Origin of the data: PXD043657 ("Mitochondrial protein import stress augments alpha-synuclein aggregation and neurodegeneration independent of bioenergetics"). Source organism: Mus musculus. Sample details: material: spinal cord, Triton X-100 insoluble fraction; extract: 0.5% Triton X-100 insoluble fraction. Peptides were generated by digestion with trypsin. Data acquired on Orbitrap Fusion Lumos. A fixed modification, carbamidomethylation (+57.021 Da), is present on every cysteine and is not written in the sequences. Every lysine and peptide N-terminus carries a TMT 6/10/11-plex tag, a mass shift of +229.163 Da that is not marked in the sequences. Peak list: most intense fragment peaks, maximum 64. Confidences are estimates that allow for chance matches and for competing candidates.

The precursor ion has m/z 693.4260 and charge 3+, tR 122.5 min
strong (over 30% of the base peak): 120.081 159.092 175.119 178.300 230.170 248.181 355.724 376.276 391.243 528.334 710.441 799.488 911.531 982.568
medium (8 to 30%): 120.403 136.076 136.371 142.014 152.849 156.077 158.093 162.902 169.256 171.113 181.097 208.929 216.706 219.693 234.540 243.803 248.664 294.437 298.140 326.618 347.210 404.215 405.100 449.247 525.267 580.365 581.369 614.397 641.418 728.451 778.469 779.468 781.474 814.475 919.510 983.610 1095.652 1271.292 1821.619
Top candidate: GLQLSALALAPAEVQVLR (near certain, 99%)
Error: +4.8 ppm | Intensity explained: 43% | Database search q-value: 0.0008 | Precursor neutral mass: 2077.256 Da
Fragment assignments: 175.12 y(1) +R, 614.40 y(5), 814.48 y(7) +AE, 911.53 y(8) +P, 982.57 y(9) +A, 1095.65 y(10) +L, 528.33 b(3) +GLQ, 641.42 b(4) +L, 728.45 b(5) +S, 799.49 b(6) +A, 983.61 b(8) +LA, 158.09 y(1)-NH3, 710.44 b(5)-H2O, 781.47 b(6)-H2O, 298.14 int PAE, 525.27 int PAEVQ, 230.17 intact tag